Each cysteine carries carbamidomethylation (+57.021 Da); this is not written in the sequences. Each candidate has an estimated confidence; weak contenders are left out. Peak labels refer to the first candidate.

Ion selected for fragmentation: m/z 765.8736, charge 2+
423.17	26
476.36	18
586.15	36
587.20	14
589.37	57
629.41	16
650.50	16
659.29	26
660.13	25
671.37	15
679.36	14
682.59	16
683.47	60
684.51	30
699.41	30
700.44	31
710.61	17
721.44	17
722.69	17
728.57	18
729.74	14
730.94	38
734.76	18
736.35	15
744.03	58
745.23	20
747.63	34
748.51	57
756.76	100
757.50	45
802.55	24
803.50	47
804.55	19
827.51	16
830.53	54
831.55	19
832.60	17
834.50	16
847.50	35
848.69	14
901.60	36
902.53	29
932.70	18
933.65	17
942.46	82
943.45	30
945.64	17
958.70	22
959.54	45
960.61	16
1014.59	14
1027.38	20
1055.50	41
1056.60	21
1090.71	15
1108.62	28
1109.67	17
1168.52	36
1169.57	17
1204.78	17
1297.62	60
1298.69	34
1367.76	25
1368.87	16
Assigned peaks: 476.36 y4, 589.37 y5, 945.64 y8, 1108.62 y9, 1367.76 y12, 423.17 b4, 586.15 b5, 699.41 b6, 827.51 b7, 942.46 b8, 1055.50 b9, 1168.52 b10, 1297.62 b11, 671.37 a6, 756.76 precursor-H2O²⁺, 587.20 b5+i, 943.45 b8+i, 1056.60 b9+i, 1109.67 y9+i, 1169.57 b10+i, 1298.69 b11+i, 1368.87 y12+i
Top hit: (+26)-HGSDYLQDLLESK (highly likely)
Mods: an acetaldehyde adduct on the N-terminus
Precursor error: -2.3 ppm
Backbone bonds with an ion: 9 of 12
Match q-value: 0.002
Protein match: Immunity protein YqcF (yqcF, P45941)
Location: 167-179
Neutral mass: 1529.733 Da
Residues whose order the peaks leave open: G2-D4, S12-K13

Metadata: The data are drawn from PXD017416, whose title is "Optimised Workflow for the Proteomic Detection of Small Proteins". The analysed material came from Bacillus subtilis subsp. subtilis str. 168. Sample conditions: strain: 168 trp+; material: cells (intracellular proteins); extract: Lys-C digest; method: LTQ Orbitrap Elite, CID. Spectra were acquired by CID fragmentation. The fragment scans are low resolution (about ±0.5 m/z).